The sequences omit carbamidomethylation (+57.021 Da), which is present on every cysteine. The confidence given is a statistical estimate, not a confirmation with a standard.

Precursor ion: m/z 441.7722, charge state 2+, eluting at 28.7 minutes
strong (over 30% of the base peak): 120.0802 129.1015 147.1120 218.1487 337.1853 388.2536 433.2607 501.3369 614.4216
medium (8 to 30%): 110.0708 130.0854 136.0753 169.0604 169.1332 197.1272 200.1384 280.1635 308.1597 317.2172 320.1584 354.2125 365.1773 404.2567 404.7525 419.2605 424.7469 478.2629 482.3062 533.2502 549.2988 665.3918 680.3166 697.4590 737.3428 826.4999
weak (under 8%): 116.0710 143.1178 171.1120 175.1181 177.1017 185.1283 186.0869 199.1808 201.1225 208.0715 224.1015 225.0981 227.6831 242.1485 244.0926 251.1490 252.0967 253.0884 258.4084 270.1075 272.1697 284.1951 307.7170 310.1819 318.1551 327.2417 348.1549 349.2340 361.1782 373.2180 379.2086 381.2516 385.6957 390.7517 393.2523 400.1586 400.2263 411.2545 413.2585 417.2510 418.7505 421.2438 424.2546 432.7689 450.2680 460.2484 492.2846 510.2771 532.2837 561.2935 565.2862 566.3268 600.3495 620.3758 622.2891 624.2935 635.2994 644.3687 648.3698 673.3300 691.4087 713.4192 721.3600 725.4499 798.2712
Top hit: GQT[-18.0106]LLAVAK (prob. 90%)
Modifications: dehydration on T3
Explained intensity: 58%
Source protein: Leucine-rich alpha-2-glycoprotein (LRG1, P02750)
Position in protein: 337-345
Organism: Homo sapiens
Assignments: 147.11: y1 +K, 218.15: y2 +A, 317.22: y3 +V, 388.25: y4 +A, 501.34: y5 +L, 614.42: y6 +L, 307.72: y6^2, 697.46: y7 +T[-18.0106], 349.23: y7^2, 413.26: y8^2 +Q, 186.09: b2 +GQ, 566.33: b6, 665.39: b7 +V, 129.10: y1-18, 130.09: y1-17, 200.14: y2-18, 201.12: y2-17, 404.26: y8-18^2, 404.75: y8-17^2, 169.06: b2-17, 252.10: b3-17, 365.18: b4-17, 478.26: b5-17, 549.30: b6-17, 648.37: b7-17, 432.77: p-18^2, 433.26: p-17^2, 143.12: internal AV-28, 169.13: internal T[-18.0106]L-28, 171.11: internal AV, 185.13: internal LA, 197.13: internal T[-18.0106]L, 242.15: internal AVA, 284.20: internal LAV

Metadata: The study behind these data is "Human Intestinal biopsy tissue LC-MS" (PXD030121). Source organism: Homo sapiens. The sample was digested using trypsin. The instrument was Orbitrap Exploris 480, and the fragmentation method was HCD.